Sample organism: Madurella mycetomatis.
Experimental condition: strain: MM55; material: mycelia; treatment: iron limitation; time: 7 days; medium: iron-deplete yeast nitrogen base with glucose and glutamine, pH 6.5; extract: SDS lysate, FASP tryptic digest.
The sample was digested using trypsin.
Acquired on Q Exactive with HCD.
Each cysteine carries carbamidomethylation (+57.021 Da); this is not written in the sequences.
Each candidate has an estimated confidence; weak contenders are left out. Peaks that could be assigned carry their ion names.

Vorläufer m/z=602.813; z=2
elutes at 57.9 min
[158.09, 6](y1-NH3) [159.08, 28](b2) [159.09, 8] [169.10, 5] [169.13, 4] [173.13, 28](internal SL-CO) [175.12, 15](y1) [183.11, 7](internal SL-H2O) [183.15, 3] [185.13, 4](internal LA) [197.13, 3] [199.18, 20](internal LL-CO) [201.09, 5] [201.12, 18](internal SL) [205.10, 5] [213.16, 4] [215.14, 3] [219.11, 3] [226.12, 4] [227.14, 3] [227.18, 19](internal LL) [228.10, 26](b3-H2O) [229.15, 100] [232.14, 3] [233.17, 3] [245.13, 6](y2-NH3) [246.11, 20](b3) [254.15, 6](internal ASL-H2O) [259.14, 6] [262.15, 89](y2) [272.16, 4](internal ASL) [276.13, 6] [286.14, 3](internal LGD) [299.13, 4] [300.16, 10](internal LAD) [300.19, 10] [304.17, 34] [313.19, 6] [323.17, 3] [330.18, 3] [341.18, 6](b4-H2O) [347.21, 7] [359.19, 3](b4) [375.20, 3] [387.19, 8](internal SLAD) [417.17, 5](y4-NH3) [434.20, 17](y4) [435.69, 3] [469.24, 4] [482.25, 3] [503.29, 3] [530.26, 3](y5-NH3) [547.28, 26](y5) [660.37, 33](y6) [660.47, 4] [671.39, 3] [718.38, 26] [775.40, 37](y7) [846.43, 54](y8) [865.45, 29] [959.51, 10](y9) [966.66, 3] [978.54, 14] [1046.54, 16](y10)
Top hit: SASLADLLGDSR
Chance of being right: 0.99
Other possibilities: none found
Formula: C49H85N15O20
Intensity explained: 61%
Backbone bonds with an ion: 9 of 11
Protein match: Mannose-1-phosphate guanyltransferase (MMYC01_202006, A0A175W5S9)
Taxon: Madurella mycetomatis
Order taken from the database: S1-A2, G9-D10